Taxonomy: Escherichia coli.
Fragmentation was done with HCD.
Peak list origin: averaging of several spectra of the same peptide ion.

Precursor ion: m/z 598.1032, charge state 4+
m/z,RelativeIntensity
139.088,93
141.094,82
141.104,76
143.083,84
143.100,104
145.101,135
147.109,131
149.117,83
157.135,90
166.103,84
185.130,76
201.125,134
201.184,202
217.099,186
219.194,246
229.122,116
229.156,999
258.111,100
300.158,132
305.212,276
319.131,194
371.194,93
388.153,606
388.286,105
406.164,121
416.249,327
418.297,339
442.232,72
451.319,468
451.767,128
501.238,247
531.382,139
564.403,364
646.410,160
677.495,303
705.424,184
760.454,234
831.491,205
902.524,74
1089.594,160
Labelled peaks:
y2: 229.156
int. AAD: 258.111
int. ADL: 300.158
tag ion: 305.212
int. AADL: 371.194
b1: 418.297
b2: 531.382
b3: 646.410
int. SGQK(itraq8): 705.424
b4: 760.454
b5: 831.491
b6: 902.524
ID: (itraq8)-LLDNAAADLAAISGQK(itraq8)PL
Reliability: good
Competing matches: none found
Modifications: an iTRAQ 8-plex tag on the N-terminus and an iTRAQ 8-plex tag on K16
Calculated monoisotopic mass: 2388.3838 Da
Explained intensity: 37%
Bond coverage: 7 of 17
Protein match: Large ribosomal subunit protein uL5 (rplE, P62399)
Position in protein: 49-66
Taxon: Escherichia coli
Order taken from the database: A7-K16, P17-L18